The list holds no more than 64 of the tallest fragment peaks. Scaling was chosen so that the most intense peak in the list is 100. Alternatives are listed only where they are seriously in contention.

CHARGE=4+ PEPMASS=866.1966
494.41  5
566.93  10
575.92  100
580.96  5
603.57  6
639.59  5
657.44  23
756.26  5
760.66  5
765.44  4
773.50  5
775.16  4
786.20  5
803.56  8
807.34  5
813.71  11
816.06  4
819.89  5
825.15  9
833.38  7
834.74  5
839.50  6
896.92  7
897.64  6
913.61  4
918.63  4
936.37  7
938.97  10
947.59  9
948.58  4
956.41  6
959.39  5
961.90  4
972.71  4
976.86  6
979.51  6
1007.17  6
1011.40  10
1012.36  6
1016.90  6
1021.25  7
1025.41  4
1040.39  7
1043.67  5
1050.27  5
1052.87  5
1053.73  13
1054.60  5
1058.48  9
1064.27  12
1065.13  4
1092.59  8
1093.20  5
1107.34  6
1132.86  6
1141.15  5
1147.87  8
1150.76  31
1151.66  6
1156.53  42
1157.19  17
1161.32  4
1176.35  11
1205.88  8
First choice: TIQFVD(cam)WC(cam)PTGFKVGINYQPPTVVPGGDLAK, less likely or TIQFVDWC(cam)PTGFK(cam)VGINYQPPTVVPGGDLAK, less likely or (cam)-TIQFVDWC(cam)PTGFKVGINYQPPTVVPGGDLAK, less likely
Too few site-determining ions to place the modification firmly.
Observed mass: 3460.757 Da
Annotated peaks for the leading candidate: 657.44 = y7; 1053.73 = y11; 1150.76 = y12; 575.92 = y12^2; 947.59 = b7; 1011.40 = b17^2; 1156.53 = b19^2; 1147.87 = b19-H2O^2; 948.58 = b7 iso1; 1054.60 = y11 iso1; 1151.66 = y12 iso1

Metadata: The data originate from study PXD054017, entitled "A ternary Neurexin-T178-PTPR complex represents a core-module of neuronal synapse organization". Organisms in this study: Mus musculus and Rattus norvegicus. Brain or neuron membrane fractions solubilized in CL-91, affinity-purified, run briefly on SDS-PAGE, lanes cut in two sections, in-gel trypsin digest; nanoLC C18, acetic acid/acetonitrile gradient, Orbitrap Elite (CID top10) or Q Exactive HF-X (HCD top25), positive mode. Recorded for this sample: material: brain membrane fraction; treatment: affinity purification with anti-RTN4R; method: Orbitrap Elite, CID top10. For digestion, trypsin was used. Fragment m/z values are accurate only to about 0.5.